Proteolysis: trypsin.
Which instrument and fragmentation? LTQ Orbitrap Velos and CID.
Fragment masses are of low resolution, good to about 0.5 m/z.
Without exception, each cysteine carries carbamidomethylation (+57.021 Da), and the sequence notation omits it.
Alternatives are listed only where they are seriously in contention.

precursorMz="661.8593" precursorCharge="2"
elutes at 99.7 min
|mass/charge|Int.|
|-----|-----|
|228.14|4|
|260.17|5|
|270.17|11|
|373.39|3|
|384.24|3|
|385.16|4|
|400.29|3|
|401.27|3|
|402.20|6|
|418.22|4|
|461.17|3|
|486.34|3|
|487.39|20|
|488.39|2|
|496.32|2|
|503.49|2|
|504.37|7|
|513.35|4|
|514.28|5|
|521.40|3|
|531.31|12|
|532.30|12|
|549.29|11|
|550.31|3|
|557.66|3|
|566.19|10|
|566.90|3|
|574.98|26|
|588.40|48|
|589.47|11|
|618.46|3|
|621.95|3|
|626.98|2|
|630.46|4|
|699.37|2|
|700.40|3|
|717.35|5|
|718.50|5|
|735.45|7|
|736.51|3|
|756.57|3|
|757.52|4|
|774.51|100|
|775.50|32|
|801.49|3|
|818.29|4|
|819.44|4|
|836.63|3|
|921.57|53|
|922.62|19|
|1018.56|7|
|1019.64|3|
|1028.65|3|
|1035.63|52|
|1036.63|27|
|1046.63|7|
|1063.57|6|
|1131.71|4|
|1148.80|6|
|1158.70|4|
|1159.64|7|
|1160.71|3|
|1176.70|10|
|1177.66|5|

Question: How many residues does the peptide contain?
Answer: 11 residues.

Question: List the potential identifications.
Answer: SSINFWTNLIK [99%]

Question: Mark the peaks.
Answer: [(270.17, "b3-H2O"), (373.39, "y3"), (384.24, "b4-H2O"), (385.16, "b4-NH3"), (402.20, "b4"), (487.39, "y4"), (488.39, "y4 13C"), (531.31, "b5-H2O"), (532.30, "b5-NH3"), (549.29, "b5"), (550.31, "b5 13C"), (574.98, "y9^2"), (588.40, "y5"), (589.47, "y5 13C"), (618.46, "y10^2"), (717.35, "b6-H2O"), (735.45, "b6"), (736.51, "b6 13C"), (756.57, "y6-H2O"), (757.52, "y6-NH3"), (774.51, "y6"), (775.50, "y6 13C"), (921.57, "y7"), (922.62, "y7 13C"), (1018.56, "y8-NH3"), (1019.64, "y8-NH3 13C"), (1035.63, "y8"), (1036.63, "y8 13C"), (1046.63, "b9-NH3"), (1063.57, "b9"), (1131.71, "y9-NH3"), (1148.80, "y9"), (1158.70, "b10-H2O"), (1159.64, "b10-NH3"), (1160.71, "b10-NH3 13C"), (1176.70, "b10"), (1177.66, "b10 13C")]

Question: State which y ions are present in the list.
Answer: y3, y4, y5, y6, y7, y8, y9 and y10.

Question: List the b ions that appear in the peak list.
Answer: b4, b5, b6, b9 and b10.

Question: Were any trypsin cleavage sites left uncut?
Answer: No, none.